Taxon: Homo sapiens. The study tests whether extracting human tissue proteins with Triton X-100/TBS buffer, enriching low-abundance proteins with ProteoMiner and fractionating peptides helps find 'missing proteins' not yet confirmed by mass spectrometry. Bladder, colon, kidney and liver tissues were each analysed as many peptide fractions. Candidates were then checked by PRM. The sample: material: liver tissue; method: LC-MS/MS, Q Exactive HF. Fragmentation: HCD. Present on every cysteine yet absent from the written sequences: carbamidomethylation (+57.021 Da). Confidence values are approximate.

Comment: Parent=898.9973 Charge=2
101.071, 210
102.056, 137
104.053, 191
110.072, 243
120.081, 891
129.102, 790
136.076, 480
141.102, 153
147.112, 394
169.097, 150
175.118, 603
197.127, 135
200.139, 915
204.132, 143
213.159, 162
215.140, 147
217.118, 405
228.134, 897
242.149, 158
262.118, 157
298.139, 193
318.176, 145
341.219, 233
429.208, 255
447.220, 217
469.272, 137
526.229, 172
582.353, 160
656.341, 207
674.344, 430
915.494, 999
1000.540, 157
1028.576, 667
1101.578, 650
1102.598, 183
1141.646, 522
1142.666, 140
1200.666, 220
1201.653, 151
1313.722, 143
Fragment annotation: [(147.112, "y1 +K"), (204.132, "y2 +G"), (318.176, "y3 +N"), (447.220, "y4 +E"), (674.344, "y6 +NI"), (915.494, "y9 +GAI"), (1028.576, "y10 +I"), (1141.646, "y11 +L"), (228.134, "b2 +NI"), (429.208, "b4 +SN"), (656.341, "b6 +NL"), (129.102, "y1-H2O"), (298.139, "b3-NH3"), (526.229, "b5-NH3"), (200.139, "a2"), (242.149, "internal IGA"), (341.219, "internal NLL"), (102.056, "Imm-E")]
Suggested sequence: NISNNLLIGAINIENGK, probability 99%
Modified residues: none; Precursor mass error: +0.5 ppm; Bond coverage: 10 of 16; Organism: Homo sapiens